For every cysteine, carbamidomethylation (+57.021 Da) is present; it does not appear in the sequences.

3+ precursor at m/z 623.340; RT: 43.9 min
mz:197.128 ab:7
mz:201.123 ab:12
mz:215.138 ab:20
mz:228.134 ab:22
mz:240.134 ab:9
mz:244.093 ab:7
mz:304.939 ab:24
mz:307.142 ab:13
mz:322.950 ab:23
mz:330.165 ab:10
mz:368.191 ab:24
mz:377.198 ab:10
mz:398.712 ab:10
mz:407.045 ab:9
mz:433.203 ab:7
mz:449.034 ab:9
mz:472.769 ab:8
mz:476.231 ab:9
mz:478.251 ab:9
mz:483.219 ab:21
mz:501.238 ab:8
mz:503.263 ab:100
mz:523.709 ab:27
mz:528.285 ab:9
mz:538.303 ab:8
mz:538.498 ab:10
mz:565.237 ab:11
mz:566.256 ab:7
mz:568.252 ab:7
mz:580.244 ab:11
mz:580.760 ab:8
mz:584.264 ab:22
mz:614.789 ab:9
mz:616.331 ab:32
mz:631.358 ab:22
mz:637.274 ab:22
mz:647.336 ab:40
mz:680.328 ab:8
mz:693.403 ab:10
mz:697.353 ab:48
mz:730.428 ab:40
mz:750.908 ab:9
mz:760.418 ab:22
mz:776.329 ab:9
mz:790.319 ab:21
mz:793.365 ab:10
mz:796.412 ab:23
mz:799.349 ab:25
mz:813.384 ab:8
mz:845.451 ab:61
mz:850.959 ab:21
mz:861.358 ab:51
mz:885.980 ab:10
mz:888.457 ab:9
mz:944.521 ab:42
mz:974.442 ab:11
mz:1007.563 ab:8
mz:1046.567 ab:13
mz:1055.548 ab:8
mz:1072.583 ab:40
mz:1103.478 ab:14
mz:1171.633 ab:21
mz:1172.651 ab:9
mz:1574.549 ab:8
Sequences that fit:
#1 PAAQDTLVQVDVKPVCK: 0.99
Molecular formula: C81H138N22O26S; Intensity explained: 53%; Protein: Calsyntenin-2 (CLSTN2, Q9H4D0); Protein positions: 242-258; Observed mass: 1866.998 Da; Residues the ladder does not order: P14-V15, C16-K17
Annotated peaks: 503.26 [y4]; 845.45 [y7]; 697.35 [b7]; 944.52 [y8]; 730.43 [y6]; 1072.58 [y9]; 368.19 [b4]; 796.41 [b8]; 631.36 [y5]; 584.26 [b6]; 228.13 [int VQ]; 1171.63 [y10]; 483.22 [b5]; 215.14 [int TL]; 307.14 [y2]; 885.98 [y16(2+)]; 693.40 [y12(2+)]; 330.17 [int DTL]; 240.13 [b3]; 528.29 [y9-17(2+)]; 750.91 [y13(2+)]; 1055.55 [y9-17]; 472.77 [y8(2+)]; 680.33 [b7-17]; 244.09 [int QD]; 566.26 [b6-18]; 197.13 [int PV]

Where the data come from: The sample is from Homo sapiens. Experimental condition: material: exosomes (extracellular vesicles) from AML blasts; clinical group: acute myeloid leukemia; method: LC-MS/MS, Q Exactive. The proteins underwent trypsin digestion. Fragmentation was done with HCD.